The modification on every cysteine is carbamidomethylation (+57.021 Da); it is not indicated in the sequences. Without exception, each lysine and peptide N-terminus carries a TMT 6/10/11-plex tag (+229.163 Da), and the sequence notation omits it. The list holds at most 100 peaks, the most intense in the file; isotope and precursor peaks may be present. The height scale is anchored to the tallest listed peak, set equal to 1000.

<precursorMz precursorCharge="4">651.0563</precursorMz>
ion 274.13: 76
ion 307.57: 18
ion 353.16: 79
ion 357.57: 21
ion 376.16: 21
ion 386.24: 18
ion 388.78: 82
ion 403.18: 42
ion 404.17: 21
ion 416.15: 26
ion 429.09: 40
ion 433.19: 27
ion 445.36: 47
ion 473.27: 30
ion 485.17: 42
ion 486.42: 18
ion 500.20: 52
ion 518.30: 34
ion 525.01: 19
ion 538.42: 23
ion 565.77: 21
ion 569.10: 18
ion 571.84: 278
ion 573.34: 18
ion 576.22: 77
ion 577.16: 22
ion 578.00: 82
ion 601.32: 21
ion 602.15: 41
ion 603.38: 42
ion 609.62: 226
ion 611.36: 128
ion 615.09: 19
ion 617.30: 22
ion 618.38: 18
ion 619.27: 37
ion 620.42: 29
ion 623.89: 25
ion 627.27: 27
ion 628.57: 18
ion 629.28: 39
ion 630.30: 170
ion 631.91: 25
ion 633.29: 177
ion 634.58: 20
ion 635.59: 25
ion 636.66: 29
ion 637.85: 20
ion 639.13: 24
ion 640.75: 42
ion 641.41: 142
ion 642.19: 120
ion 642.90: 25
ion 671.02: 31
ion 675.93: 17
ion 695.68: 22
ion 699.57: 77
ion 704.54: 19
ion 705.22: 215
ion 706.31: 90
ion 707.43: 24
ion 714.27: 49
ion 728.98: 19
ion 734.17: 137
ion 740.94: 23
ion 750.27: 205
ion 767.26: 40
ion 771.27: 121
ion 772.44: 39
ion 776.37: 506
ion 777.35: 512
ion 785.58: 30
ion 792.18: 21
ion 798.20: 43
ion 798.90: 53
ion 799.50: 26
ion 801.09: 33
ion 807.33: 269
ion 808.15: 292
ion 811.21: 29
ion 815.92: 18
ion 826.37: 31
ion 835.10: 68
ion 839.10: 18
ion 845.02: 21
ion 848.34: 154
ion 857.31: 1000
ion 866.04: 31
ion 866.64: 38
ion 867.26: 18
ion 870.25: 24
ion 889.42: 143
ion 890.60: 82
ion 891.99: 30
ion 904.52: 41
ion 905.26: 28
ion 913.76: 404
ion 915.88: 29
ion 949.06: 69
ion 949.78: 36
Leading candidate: not identified

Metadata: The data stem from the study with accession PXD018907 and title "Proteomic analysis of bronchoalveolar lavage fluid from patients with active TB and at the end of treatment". The sample is from Homo sapiens. Experimental condition: material: bronchoalveolar lavage fluid supernatant; mixed groups: active TB pretreatment and end of treatment in one TMT set; extract: albumin and IgG depleted, C18 StageTip fractionated peptides; fraction: fraction 4. Peptides were produced with trypsin as the protease. How were the spectra acquired? On Orbitrap Fusion Lumos, using CID. Fragments were measured at unit resolution, so match them within 0.5 m/z.